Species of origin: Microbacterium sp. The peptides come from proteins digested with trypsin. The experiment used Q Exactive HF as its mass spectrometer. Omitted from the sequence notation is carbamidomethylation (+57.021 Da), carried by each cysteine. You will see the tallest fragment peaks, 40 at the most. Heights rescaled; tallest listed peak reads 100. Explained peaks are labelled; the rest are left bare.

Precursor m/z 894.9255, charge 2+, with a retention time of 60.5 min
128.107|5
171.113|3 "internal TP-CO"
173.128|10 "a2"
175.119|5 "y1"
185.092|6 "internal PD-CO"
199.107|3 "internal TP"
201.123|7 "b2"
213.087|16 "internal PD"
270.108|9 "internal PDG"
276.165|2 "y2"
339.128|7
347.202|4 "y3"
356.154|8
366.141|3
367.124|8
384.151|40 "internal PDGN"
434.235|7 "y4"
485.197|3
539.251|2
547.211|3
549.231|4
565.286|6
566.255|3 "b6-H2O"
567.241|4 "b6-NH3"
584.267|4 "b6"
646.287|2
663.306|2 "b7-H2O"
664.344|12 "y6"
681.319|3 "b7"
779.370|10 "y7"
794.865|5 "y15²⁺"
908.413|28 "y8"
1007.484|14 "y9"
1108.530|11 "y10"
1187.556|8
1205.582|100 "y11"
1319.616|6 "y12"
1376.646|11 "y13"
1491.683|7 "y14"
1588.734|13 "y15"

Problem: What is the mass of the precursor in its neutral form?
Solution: The m/z less the proton mass (1.00728), all multiplied by 2, is 1787.836 Da.

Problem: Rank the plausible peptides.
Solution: VTPDGNPTVEDVMSATR (confidence 99%)

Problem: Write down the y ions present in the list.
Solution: y1, y2, y3, y4, y6, y7, y8, y9, y10, y11, y12, y13, y14 and y15.

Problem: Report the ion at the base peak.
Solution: m/z 1205.582: y11, the last 11 residues (PTVEDVMSATR), charge 1+.

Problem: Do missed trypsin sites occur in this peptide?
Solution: No, none.